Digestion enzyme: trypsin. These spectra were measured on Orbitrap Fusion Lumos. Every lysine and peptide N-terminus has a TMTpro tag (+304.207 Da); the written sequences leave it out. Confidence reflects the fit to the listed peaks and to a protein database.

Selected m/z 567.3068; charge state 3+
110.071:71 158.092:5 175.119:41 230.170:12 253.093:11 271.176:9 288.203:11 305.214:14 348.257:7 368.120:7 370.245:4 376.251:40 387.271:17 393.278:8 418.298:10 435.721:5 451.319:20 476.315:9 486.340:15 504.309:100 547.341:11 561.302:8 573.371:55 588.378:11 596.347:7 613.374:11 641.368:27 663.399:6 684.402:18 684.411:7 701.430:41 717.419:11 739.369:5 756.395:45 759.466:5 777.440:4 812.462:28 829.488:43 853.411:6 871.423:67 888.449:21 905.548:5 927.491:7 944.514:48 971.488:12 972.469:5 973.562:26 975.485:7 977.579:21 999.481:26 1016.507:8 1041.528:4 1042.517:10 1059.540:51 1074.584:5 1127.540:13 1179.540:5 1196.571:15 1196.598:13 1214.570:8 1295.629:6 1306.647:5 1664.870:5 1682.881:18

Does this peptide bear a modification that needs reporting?
No modification to report.

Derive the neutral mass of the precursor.
That works out to 1698.899 Da: (m/z − 1.00728) × 3.

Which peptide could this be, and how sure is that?
AQHDDQQSVVLR (99%)

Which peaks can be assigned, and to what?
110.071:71 [immonium H] 158.092:5 [y(1)-NH3] 175.119:41 [y(1)] 230.170:12 [unassigned] 253.093:11 [int(HD)] 271.176:9 [y(2)-NH3] 288.203:11 [y(2)] 305.214:14 [cleaved tag] 348.257:7 [a(1)] 368.120:7 [int(HDD)] 370.245:4 [y(3)-NH3] 376.251:40 [b(1)] 387.271:17 [y(3)] 393.278:8 [unassigned] 418.298:10 [unassigned] 435.721:5 [unassigned] 451.319:20 [unassigned] 476.315:9 [a(2)] 486.340:15 [y(4)] 504.309:100 [b(2)] 547.341:11 [unassigned] 561.302:8 [precursor-H2O^3] 573.371:55 [y(5)] 588.378:11 [unassigned] 596.347:7 [unassigned] 613.374:11 [a(3)] 641.368:27 [b(3)] 663.399:6 [unassigned] 684.402:18 [y(6)-NH3] 684.411:7 [unassigned] 701.430:41 [y(6)] 717.419:11 [unassigned] 739.369:5 [b(4)-NH3] 756.395:45 [b(4)] 759.466:5 [unassigned] 777.440:4 [unassigned] 812.462:28 [y(7)-NH3] 829.488:43 [y(7)] 853.411:6 [b(5)-H2O] 871.423:67 [b(5)] 888.449:21 [unassigned] 905.548:5 [unassigned] 927.491:7 [y(8)-NH3] 944.514:48 [y(8)] 971.488:12 [a(6)] 972.469:5 [unassigned] 973.562:26 [unassigned] 975.485:7 [unassigned] 977.579:21 [unassigned] 999.481:26 [b(6)] 1016.507:8 [unassigned] 1041.528:4 [y(9)-H2O] 1042.517:10 [y(9)-NH3] 1059.540:51 [y(9)] 1074.584:5 [unassigned] 1127.540:13 [b(7)] 1179.540:5 [unassigned] 1196.571:15 [unassigned] 1196.598:13 [y(10)] 1214.570:8 [b(8)] 1295.629:6 [b(9)-H2O] 1306.647:5 [y(11)-H2O] 1664.870:5 [unassigned] 1682.881:18 [unassigned]

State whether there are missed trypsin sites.
There are none.